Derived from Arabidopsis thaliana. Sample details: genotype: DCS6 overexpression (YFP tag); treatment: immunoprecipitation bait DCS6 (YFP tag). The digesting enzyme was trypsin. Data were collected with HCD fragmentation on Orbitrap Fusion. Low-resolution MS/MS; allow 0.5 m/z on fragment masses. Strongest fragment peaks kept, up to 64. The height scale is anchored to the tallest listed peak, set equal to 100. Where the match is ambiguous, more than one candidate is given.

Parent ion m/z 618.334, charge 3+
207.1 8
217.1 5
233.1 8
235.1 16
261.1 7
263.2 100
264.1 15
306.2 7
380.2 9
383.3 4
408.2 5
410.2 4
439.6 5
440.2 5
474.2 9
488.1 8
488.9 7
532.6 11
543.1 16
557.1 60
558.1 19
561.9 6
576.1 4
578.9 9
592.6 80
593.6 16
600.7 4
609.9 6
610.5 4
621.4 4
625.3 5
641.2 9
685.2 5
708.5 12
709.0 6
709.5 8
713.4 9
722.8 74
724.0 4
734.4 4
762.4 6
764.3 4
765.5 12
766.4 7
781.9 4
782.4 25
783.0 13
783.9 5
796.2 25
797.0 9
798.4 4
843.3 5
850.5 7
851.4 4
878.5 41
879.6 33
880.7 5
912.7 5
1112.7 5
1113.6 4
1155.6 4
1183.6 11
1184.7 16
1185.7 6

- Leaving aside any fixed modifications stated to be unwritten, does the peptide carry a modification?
  Modifications to report: none.

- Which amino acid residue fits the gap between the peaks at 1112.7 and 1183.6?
  The spacing comes out at 70.9. That corresponds to alanine (A), residue mass 71.0.

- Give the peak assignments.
  * 263.2 = y2 +PF
* 410.2 = y3 +F
* 765.5 = b8
* 383.3 = b8++
* 1112.7 = b11 +LPH
* 557.1 = b11++
* 1183.6 = b12 +A
* 592.6 = b12++
* 641.2 = b13++ +P
* 722.8 = b14++ +Y
* 796.2 = b15++ +F
* 408.2 = b4-NH3
* 713.4 = b14-H2O++
* 488.1 = y8++ or b10++
* 878.5 = b9 or y7
* 766.4 = b8 iso1

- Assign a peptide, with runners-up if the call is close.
  RPNGLVGALPHAPYFPF
ID confidence: almost certain

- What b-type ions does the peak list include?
  b8, b11, b12, b13, b14 and b15.